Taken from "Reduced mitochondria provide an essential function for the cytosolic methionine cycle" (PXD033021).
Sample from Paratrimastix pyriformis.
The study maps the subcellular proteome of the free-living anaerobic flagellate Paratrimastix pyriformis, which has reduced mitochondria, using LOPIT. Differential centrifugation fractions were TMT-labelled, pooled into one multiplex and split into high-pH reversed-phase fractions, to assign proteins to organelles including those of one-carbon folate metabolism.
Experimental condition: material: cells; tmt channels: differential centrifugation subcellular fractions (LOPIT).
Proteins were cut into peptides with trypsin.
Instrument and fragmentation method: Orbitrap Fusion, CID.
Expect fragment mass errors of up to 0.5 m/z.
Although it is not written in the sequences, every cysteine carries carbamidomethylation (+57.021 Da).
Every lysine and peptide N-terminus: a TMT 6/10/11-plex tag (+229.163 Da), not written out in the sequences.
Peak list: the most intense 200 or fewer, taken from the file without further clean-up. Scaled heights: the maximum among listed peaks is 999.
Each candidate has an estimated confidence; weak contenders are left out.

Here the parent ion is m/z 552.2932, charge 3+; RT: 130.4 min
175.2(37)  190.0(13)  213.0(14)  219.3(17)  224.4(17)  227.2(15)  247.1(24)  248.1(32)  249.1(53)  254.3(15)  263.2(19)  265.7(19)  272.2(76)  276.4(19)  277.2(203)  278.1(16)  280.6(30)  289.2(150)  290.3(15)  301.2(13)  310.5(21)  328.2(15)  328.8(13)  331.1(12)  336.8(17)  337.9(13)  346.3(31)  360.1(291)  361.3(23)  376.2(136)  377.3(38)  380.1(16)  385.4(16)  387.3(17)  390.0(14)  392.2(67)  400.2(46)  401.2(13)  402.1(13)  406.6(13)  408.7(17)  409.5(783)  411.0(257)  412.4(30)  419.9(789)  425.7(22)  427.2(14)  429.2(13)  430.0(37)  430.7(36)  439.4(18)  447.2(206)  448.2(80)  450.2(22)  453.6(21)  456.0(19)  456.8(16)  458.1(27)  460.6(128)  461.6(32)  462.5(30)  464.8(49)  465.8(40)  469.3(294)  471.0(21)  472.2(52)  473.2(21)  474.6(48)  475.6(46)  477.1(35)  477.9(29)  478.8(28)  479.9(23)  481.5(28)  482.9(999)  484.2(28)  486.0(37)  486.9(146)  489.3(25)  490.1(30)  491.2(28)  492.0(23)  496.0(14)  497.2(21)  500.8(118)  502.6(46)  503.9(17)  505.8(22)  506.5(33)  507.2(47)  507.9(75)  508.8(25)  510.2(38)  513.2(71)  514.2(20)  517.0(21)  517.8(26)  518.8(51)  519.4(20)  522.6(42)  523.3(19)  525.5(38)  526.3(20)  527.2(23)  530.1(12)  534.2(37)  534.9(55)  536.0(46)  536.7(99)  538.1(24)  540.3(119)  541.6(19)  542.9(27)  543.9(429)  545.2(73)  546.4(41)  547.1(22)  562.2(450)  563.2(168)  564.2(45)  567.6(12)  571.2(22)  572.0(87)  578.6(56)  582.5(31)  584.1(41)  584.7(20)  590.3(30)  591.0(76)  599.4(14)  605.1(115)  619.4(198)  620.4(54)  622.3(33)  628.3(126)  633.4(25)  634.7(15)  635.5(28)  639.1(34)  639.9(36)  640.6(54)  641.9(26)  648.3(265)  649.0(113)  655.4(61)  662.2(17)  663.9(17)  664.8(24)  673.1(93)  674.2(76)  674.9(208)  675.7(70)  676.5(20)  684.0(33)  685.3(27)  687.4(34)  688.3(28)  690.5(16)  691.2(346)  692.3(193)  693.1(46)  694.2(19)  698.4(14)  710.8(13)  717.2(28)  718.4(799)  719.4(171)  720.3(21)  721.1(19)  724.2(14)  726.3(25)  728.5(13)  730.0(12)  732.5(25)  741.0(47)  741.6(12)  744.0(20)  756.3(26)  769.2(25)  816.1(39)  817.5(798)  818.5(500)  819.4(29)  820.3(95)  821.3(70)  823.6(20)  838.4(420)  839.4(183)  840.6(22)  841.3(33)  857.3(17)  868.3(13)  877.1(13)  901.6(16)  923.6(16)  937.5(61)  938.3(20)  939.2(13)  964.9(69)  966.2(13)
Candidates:
* ELFVVFEDSANR (confident)
PTMs: only the fixed ones | Explained intensity: 53% | Bond coverage: 11 of 11 | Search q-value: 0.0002 | Taxon: Paratrimastix pyriformis
Peaks accounted for: 482.9 [b6++]; 718.4 [b4]; 817.5 [b5]; 419.9 [y7++]; 818.5 [b5 isotope]; 562.2 [y5]; 838.4 [y7]; 691.2 [y6]; 469.3 [y8++]; 360.1 [y3]; 648.3 [b9++]; 674.9 [b10-H2O++]; 447.2 [y4]; 619.4 [b3]; 692.3 [y6 isotope]; 839.4 [y7 isotope]; 719.4 [b4 isotope]; 563.2 [y5 isotope]; 289.2 [y2]; 605.1 [b8++]; 649.0 [y11++]; 820.3 [y7-H2O]; 448.2 [y4 isotope]; 937.5 [y8]; 620.4 [b3 isotope]; 472.2 [b2]; 175.2 [y1]; 473.2 [b2 isotope]; 938.3 [y8 isotope]